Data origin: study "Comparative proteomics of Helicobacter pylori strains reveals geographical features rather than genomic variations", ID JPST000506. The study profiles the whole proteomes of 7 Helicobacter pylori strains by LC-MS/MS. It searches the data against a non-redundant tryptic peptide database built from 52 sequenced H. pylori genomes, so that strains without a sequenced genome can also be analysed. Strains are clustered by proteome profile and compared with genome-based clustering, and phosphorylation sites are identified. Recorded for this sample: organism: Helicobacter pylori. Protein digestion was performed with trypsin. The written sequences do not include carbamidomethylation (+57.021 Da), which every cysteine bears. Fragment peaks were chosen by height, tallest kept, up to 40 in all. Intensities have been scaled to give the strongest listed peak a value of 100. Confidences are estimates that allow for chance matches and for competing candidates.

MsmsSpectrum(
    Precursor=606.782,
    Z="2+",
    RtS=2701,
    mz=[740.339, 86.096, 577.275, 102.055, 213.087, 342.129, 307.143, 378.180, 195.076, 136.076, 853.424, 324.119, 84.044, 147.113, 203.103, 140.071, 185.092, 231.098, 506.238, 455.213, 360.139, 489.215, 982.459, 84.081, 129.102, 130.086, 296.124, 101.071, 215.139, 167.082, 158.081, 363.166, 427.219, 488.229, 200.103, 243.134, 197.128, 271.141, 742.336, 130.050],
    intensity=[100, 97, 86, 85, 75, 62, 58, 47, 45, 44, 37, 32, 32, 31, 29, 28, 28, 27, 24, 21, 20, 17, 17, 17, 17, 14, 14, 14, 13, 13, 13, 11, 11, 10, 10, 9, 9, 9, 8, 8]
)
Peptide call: ETELYAQACK
ID confidence: 99%
PTMs: only the fixed ones
Calculated mass: 1211.5492 Da
Bond coverage: 8 of 9
Taxon: Helicobacter pylori
Residues the ladder does not order: E1-T2
Fragment assignments: 84.044 is imm E-H2O, 84.081 is imm K-NH3, 86.096 is imm L/I, 101.071 is imm Q, 102.055 is a1, 129.102 is y1-H2O, 130.086 is y1-NH3, 136.076 is imm Y, 147.113 is y1, 200.103 is int. AQ, 203.103 is a2, 213.087 is b2-H2O, 215.139 is int. EL-CO, 231.098 is b2, 243.134 is int. EL, 271.141 is int. AQA, 307.143 is y2, 342.129 is b3-H2O, 360.139 is b3, 363.166 is int. YAQ, 378.180 is y3, 427.219 is y7++, 455.213 is b4-H2O, 488.229 is y4-H2O, 489.215 is y4-NH3, 506.238 is y4, 577.275 is y5, 740.339 is y6, 853.424 is y7, 982.459 is y8